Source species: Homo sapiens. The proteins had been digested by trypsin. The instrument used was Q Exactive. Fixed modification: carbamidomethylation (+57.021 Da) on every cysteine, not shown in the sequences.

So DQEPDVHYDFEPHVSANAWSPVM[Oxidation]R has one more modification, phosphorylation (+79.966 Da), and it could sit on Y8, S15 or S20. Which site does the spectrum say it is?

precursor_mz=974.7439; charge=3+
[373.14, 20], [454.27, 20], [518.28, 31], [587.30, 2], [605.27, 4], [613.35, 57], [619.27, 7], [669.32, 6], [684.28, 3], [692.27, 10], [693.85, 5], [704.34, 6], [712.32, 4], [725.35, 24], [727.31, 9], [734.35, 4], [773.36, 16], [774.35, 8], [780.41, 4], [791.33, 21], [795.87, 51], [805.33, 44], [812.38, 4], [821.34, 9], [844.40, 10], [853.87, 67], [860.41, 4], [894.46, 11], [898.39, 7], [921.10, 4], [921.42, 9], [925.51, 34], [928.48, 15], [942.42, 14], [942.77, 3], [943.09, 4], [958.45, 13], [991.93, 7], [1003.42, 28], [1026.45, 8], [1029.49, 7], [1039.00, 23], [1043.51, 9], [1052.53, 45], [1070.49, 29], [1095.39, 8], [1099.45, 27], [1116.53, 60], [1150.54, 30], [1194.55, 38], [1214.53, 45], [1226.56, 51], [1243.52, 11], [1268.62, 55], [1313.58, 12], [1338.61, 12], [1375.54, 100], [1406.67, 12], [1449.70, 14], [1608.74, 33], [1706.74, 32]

Checked against b15++ at 898.39 and b18++ at 1026.45: S20 fits, no fit for S15. b13++ at 805.33, b9+ at 1099.45 and b11+ at 1375.54 can be matched with the modification on S20, but not with it on Y8. S20 carries the modification: DQEPDVHYDFEPHVSANAWS[Phospho]PVM[Oxidation]R.

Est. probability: 99%
Assigned peaks:
373.14 b3+
518.28 y4+
587.30 y5-H3PO4+
684.28 b6+
725.35 y13-H3PO4++
727.31 internal PDVHYD
774.35 y13++
805.33 b13++
821.34 b7+
844.40 y7-H3PO4+
898.39 b15++
958.45 y8-H3PO4+
1026.45 b18++
1029.49 y9-H3PO4+
1099.45 b9+
1116.53 y10-H3PO4+
1226.56 y21-H3PO4++
1313.58 y11+
1375.54 b11+
1449.70 y13-H3PO4+